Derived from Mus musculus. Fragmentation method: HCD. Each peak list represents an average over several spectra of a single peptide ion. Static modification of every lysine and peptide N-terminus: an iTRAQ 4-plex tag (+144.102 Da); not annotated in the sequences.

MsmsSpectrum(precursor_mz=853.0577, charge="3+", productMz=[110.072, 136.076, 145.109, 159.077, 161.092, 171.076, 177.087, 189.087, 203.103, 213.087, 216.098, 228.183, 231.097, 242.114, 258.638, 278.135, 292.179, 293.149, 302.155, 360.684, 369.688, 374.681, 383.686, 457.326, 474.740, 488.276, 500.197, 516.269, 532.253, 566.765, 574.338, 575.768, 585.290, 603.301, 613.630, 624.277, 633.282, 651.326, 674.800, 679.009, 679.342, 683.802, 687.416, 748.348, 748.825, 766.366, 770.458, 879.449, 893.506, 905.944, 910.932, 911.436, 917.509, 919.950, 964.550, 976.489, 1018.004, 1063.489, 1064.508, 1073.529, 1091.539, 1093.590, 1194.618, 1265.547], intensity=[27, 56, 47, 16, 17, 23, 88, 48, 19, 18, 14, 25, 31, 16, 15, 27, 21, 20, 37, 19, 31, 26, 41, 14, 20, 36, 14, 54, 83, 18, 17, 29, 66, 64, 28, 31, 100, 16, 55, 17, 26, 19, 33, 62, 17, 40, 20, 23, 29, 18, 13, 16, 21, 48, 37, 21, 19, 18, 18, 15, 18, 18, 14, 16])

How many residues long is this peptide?
20 residues long.

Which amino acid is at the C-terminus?
The residue is alanine (A).

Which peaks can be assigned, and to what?
y2 177.087; y3 278.135; y7 893.506; y8 964.550; y9 1093.590; b1 292.179; b3 516.269; b3++ 258.638; b4 603.301; b4++ 302.155; b5 766.366; b5++ 383.686; b6 879.449; y2-H2O 159.077; b4-H2O 585.290; b4-H2O++ 293.149; b5-H2O 748.348; b5-H2O++ 374.681; b7-H3PO4++ 474.740; b8-H3PO4 1063.489; b8-H3PO4++ 532.253; b9-H3PO4++ 575.768; b10-H3PO4 1265.547; b10-H3PO4++ 633.282; b11-H3PO4++ 683.802; b14-H3PO4++ 919.950; b15-H3PO4++ 976.489; b17-H3PO4++ 1091.539; a3 488.276; int. TS-CO 161.092; int. TS-H2O 171.076; int. TS 189.087; int. TE-CO 203.103; int. TE-H2O 213.087; int. TE 231.097; int. AKL 457.326; int. TEAK 574.338; immonium H 110.072; immonium Y 136.076; whole tag 145.109; b8-H3PO4 isotope 1064.508

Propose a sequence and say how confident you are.
FSHSYLS[Phospho]DSDTEAKLTETSA - 95%